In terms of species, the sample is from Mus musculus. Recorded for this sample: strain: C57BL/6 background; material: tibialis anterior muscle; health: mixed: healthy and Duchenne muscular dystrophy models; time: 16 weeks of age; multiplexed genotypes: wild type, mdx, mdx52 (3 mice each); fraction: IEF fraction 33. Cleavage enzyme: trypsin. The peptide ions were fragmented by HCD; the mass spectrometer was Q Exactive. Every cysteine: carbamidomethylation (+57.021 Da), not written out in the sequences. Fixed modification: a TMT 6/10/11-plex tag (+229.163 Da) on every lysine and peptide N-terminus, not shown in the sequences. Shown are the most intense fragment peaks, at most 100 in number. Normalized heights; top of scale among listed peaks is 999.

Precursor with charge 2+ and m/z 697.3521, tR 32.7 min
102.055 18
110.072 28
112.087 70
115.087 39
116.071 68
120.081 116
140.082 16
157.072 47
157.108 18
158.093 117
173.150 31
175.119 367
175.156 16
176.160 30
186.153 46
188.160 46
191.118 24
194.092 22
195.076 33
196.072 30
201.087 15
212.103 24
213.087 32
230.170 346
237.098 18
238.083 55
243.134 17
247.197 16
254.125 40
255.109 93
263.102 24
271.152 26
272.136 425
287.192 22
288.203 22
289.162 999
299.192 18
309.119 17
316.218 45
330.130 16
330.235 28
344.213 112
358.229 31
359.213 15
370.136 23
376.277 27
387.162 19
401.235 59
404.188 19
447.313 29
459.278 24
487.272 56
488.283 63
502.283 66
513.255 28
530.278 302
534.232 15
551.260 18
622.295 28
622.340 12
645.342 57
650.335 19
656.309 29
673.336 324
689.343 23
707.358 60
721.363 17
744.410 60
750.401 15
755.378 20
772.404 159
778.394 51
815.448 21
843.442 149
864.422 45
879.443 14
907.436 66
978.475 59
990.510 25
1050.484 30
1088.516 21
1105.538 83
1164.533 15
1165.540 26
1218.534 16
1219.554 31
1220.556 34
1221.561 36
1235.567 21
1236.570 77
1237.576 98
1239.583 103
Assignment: NGEE(+14.02)VAFDNR
How sure: 90%
PTMs: methylation on E4; Elemental formula: C56[13C]4H93N16[15N]O21; Calculated monoisotopic mass: 1392.6836 Da; Error: +4.3 ppm; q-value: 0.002; Protein: Titin (Ttn, A2ASS6)
What each peak is: y2 (289.162), y2-NH3 (272.136), y1 (175.119), cleaved tag (230.170), b4 (673.336), b3 (530.278), b5 (772.404), b6 (843.442), y1-NH3 (158.093), imm F (120.081), b1 (344.213), b8 (1105.538), imm R-NH3 (112.087), a3 (502.283), a5 (744.410), b2 (401.235), a4 (645.342), a1 (316.218), y7 (864.422), y9 (1050.484), b4-NH3 (656.309), b3-NH3 (513.255), y5 (622.295), y2-H2O (271.152), b7 (990.510), FD internal (263.102), a6 (815.448), b8-NH3 (1088.516), b5-NH3 (755.378), y3 (404.188), y3-NH3 (387.162), imm E (102.055), y1-H2O (157.108), y4 (551.260), y6 (721.363), E(+14.02)V internal (243.134), GEE(+14.02) internal (330.130), y4-NH3 (534.232)